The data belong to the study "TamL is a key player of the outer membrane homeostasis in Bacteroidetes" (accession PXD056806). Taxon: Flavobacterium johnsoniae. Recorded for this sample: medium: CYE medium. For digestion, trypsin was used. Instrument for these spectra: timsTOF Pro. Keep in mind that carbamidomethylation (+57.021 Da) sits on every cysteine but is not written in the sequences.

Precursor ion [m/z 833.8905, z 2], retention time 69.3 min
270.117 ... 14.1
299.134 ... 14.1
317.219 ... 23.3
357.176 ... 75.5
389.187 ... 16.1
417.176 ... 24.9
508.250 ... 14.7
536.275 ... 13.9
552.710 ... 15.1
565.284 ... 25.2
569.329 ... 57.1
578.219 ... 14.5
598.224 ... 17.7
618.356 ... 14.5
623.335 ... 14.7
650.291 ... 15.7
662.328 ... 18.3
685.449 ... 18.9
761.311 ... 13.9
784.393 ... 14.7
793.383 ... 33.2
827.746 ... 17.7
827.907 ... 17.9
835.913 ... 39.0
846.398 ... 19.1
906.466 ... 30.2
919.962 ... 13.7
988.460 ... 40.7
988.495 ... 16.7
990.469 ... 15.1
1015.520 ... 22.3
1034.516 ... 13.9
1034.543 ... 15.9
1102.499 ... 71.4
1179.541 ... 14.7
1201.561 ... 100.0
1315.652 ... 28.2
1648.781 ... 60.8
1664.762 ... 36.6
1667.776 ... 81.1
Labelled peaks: 417.176 b3; 508.250 y4; 761.311 b6; 793.383 y7; 906.466 y8; 1034.516 y9; 1102.499 b9
Proposed peptide: WETSEQIDLGFDAR, probability 90%
Mods: none; Elemental formula: C73H107N19O26; Share of listed intensity explained: 18%; Order not shown by the fragments: W1-T3, S4-E5, D8-L9, F11-R14